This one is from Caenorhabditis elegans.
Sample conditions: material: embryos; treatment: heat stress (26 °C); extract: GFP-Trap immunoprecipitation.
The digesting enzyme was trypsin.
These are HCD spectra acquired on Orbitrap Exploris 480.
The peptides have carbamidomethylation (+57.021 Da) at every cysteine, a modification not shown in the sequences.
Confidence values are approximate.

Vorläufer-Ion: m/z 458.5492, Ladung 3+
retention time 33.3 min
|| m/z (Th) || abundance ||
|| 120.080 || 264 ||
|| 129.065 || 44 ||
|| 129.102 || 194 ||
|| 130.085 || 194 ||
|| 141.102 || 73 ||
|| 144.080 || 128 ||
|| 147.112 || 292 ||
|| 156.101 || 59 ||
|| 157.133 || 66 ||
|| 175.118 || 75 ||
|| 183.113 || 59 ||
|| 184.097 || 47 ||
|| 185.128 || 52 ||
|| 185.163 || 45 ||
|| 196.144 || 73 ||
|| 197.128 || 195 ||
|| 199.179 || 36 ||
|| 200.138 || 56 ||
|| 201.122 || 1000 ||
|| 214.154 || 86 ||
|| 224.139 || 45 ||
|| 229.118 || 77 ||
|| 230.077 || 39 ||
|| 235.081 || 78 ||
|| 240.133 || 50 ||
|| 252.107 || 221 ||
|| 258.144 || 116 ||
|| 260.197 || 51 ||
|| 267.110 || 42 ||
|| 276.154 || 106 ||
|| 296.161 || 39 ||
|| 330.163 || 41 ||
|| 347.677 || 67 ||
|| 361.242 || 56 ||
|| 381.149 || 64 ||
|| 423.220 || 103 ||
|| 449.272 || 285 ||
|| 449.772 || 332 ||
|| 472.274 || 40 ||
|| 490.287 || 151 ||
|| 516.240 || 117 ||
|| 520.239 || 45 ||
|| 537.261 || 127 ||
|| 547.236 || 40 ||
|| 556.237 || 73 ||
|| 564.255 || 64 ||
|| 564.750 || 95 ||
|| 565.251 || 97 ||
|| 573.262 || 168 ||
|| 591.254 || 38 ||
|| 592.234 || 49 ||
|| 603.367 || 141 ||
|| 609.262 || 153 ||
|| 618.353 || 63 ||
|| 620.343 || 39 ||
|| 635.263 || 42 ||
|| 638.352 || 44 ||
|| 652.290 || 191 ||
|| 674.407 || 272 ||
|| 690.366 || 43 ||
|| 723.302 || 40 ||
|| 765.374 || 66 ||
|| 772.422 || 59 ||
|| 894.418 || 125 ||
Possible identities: {"DLNHEIDNFEK": "99%"}
Monoisotopic mass: 1372.6259 Da
Precursor error: -0.1 ppm
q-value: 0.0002
Protein: Choline kinase B2 (ckb-2, P46559)
Protein positions: 189-199
Taxon: Caenorhabditis elegans
Precursor neutral mass: 1372.626 Da
Order not fixed by the main ion series: D1-L2
Fragment annotation:
- Imm-F, 120.080
- y1-H2O+, 129.102
- y1-NH3+, 130.085
- y1+, 147.112
- a2+, 201.122
- b2+, 229.118
- DN internal, 230.077
- NH internal, 252.107
- y2-H2O+, 258.144
- y2+, 276.154
- NHE internal, 381.149
- y3+, 423.220
- y8++, 516.240
- y4-NH3+, 520.239
- y4+, 537.261
- y9-H2O++, 564.255
- y9-NH3++, 564.750
- y9-NH3++ iso1, 565.251
- y9++, 573.262
- b5-H2O+, 591.254
- b5-NH3+, 592.234
- b5+, 609.262
- y5-NH3+, 635.263
- y5+, 652.290
- y6+, 765.374
- y7+, 894.418